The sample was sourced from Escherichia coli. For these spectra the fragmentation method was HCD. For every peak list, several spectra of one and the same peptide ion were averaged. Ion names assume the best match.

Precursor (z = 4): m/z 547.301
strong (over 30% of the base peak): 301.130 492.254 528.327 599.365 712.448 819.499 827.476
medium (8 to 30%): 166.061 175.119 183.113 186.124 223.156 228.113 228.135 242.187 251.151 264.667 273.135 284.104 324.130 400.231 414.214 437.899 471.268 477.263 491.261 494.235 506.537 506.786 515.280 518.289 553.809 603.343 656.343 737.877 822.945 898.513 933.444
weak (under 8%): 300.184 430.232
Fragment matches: 528.33 y4, 264.67 y4^2, 599.37 y5 +A, 300.18 y5^2, 712.45 y6 +I, 827.48 y7 +D, 898.51 y8 +A, 518.29 y9^2 +H, 553.81 y10^2 +A, 603.34 y11^2 +V, 822.95 y15^2, 506.54 y18^4 +HIK, 301.13 b2 +YH, 414.21 b3 +I, 491.26 b8^2, 430.23 b11^3 +VAH, 737.88 b13^2 +AD, 492.25 b13^3, 273.14 a2, 223.16 HI-28 internal, 242.19 IK internal, 251.15 HI internal, 324.13 HAD internal, 506.79 y18^4 13C
Leading candidate: YHIKPENVVAHADIAPQRK
How sure: very high
PTMs: none
Elemental formula: C98H156N30O27
Intensity explained: 67%
Source protein: N-acetylmuramoyl-L-alanine amidase AmiD (amiD, P75820)
Position in protein: 156-174
Residues whose order the peaks leave open: P5-V8, P16-K19